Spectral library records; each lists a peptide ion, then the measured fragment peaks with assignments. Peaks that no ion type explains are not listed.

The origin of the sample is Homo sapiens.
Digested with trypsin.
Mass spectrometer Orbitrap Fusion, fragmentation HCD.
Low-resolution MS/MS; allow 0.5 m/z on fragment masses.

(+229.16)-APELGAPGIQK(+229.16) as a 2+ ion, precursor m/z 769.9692
273.2,59 <a1>
301.3,100 <b1>
376.3,75 <y1>
377.3,16 <y1 13C>
386.3,18 <y5++>
398.3,16 <b2>
487.4,17 <y2-NH3>
504.4,37 <y2>
527.3,35 <b3>
571.5,8 <y9++>
612.4,13 <a4>
617.5,10 <y3>
640.4,24 <b4>
641.5,12 <b4 13C>
674.5,14 <y4>
697.5,31 <b5>
698.4,13 <b5 13C>
761.1,34 <p-H2O++>
842.6,14 <y6>
843.5,9 <y6 13C>
899.6,48 <y7>
922.6,16 <b8>
1012.7,26 <y8>
1035.7,11 <b9>
1163.7,18 <b10>
1238.8,81 <y10>
1239.9,19 <y10 13C>
Chance of being right: 99%

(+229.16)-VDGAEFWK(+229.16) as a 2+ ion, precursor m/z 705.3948
159.1,11 <immonium W>
301.3,40 <a1>
329.3,39 <b1>
358.3,8 <y1-H2O>
376.3,100 <y1>
377.3,18 <y1 13C>
444.3,73 <b2>
445.3,9 <b2 13C>
501.4,20 <b3>
544.3,19 <y2-H2O or a4>
562.4,46 <y2>
563.3,8 <y2 13C>
572.4,19 <b4>
673.4,24 <a5>
696.5,19 <p-H2O++>
701.4,64 <b5>
702.4,10 <b5 13C>
709.5,43 <y3>
820.5,18 <y4-H2O or a6>
838.5,20 <y4>
848.5,55 <b6>
849.5,9 <b6 13C>
909.6,9 <y5>
966.6,75 <y6>
967.6,13 <y6 13C>
1034.6,27 <b7>
1081.7,49 <y7>
Chance of being right: 99%